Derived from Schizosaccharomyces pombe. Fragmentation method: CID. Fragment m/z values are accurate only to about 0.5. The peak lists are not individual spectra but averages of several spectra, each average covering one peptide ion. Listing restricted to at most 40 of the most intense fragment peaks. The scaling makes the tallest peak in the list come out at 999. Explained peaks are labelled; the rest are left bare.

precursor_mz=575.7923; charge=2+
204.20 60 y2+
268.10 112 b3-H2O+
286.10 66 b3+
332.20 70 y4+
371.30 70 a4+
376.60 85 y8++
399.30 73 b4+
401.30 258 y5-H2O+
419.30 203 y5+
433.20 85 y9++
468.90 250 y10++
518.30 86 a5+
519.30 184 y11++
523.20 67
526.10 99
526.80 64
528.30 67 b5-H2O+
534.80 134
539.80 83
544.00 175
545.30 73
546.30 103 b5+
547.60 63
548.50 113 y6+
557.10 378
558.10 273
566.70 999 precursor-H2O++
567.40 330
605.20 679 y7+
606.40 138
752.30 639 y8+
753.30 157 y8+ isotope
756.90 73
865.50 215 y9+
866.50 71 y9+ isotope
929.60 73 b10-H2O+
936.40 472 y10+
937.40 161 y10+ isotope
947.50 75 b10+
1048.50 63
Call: LTALM(ox)GESGAGK
Estimated confidence: 0.99
Modifications: oxidation on M5 | Chemical formula: C47H83N13O18S | Bond coverage: 9 of 11